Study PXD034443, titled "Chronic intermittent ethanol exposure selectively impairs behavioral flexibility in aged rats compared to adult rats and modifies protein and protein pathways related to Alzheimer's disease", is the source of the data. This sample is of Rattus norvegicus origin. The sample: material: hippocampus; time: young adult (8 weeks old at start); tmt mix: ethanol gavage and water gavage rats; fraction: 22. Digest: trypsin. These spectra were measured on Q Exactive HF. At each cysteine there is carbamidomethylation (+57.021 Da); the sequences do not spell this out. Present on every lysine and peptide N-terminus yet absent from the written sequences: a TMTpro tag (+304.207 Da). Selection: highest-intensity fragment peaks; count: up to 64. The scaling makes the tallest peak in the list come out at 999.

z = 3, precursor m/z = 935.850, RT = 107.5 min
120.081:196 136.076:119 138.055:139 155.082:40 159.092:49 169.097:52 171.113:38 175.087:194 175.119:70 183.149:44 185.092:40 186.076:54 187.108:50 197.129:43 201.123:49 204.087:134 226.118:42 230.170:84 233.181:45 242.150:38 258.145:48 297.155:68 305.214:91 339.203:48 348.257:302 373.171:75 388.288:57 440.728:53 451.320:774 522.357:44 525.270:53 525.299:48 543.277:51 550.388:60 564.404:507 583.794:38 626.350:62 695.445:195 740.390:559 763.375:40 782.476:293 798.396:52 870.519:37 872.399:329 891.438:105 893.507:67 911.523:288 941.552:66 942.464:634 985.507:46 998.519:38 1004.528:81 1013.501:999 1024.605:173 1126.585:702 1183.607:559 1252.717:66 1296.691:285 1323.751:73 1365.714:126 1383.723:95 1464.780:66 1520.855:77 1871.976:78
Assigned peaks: b6 (1013.501), y1 (451.320), b7 (1126.585), b5 (942.464), b4 (740.390), b8 (1183.607), y2 (564.404), y4 (782.476), y5 (911.523), b9 (1296.691), y3 (695.445), y6 (1024.605), b10-H2O (1365.714), imm(Y) (136.076), b10 (1383.723), cleaved tag (305.214), int SVAD (373.171), y9 (1323.751), y5-H2O (893.507), y8 (1252.717), b11-H2O (1464.780), b3 (626.350), int SV-H2O (169.097), int SV (187.108), imm(W) (159.092), int LS (201.123), int GLS (258.145), b2 (525.299), a6 (985.507), int IG (171.113), int AIG (242.150)
Plausible peptides:
* GYTNW(ox)AIGLSVADLIESMLK | good, 90%
Molecular formula: C115[13C]14H207N25[15N]4O37S
Monoisotopic mass: 2804.5279 Da
Explained intensity: 72%
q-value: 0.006
Taxon: Rattus norvegicus
Precursor neutral mass: 2804.528 Da